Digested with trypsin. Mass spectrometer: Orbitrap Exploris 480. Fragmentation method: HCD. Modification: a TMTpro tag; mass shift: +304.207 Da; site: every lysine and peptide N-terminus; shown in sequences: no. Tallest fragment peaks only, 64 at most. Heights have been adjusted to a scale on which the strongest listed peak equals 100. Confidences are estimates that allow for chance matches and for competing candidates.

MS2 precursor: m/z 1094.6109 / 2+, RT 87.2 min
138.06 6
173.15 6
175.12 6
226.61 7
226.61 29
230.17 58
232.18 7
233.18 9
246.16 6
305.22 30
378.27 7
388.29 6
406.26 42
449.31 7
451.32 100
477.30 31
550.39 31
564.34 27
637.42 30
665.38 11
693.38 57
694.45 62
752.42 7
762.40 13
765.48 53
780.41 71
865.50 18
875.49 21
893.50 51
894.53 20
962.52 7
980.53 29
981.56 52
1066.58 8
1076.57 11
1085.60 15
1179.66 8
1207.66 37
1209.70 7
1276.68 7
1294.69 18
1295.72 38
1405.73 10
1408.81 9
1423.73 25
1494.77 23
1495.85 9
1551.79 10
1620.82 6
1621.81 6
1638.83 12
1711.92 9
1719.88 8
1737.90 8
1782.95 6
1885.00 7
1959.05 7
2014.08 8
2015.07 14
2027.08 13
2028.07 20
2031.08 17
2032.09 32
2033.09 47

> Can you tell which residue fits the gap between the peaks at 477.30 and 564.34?
Difference 87.04, in line with serine (S) (residue mass 87.03).

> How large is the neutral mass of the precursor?
The m/z less the proton mass (1.00728), all multiplied by 2, is 2187.207 Da.

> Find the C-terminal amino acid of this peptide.
Lysine, written K.

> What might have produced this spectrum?
TASESISNLSEAGSVK
Posterior probability: 99%
Close rivals: -

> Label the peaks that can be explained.
y1 (451.32); b5 (780.41); y4 (694.45); b4 (693.38); y5 (765.48); y7 (981.56); b6 (893.50); b1 (406.26); y10 (1295.72); b9 (1207.66); y2 (550.39); b2 (477.30); y3 (637.42); whole tag (305.22); b7 (980.53); b3 (564.34); b11 (1423.73); b12 (1494.77); b6-H2O (875.49); y6 (894.53); b10 (1294.69); a6 (865.50); precursor-H2O²⁺ (1085.60); b5-H2O (762.40); b14 (1638.83); b8-H2O (1076.57); a4 (665.38); b11-H2O (1405.73); b13 (1551.79); y14 (1711.92); y12 (1495.85); y11 (1408.81); b15 (1737.90); b15-H2O (1719.88); a9 (1179.66); b10-H2O (1276.68); a1 (378.27); a5 (752.42); a2 (449.31); b7-H2O (962.52); y15 (1782.95); b14-H2O iso1 (1621.81); b14-H2O (1620.82)

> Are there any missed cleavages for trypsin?
It has none.

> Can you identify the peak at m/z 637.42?
What appears at m/z 637.42 is y3, namely the last 3 residues (SVK), charge 1+.

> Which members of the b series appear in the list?
b1, b2, b3, b4, b5, b6, b7, b9, b10, b11, b12, b13, b14 and b15.

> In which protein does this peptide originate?
CAP-Gly domain-containing linker protein 1 (Clip1, Q922J3), residues 190 to 205.